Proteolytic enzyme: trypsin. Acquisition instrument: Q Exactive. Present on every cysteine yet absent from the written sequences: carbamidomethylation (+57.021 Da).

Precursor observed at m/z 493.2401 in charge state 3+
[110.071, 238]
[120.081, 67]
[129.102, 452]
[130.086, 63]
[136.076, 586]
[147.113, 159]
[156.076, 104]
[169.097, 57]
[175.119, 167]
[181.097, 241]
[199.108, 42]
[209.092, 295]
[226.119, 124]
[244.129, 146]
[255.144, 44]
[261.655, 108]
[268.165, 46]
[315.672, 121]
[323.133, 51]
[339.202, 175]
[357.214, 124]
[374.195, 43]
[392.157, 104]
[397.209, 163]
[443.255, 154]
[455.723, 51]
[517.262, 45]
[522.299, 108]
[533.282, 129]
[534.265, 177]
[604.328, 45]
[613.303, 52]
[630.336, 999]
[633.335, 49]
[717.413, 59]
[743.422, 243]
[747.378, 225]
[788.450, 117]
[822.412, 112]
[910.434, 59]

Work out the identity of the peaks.
y1 +K = 147.113, y3 +SY = 397.209, y3++ = 199.108, y4 +H = 534.265, y5 +V = 633.335, y6 +N = 747.378, y6++ = 374.195, y7 +Y = 910.434, y7++ = 455.723, y1-H2O = 129.102, y1-NH3 = 130.086, b2-H2O = 209.092, b3-H2O = 323.133, imm H = 110.071, imm Y = 136.076

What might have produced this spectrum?
EPNNLYNVHSYK
Estimated confidence: confident, 99%
Close rivals: none found

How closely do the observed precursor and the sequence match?
The deviation from the calculated m/z of 493.2405 is -0.9 ppm.

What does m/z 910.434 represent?
m/z 910.434, ion y7, the last 7 residues (YNVHSYK), charge 1+.

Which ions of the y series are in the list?
y1, y3, y4, y5, y6 and y7.

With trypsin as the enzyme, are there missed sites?
Count: 0.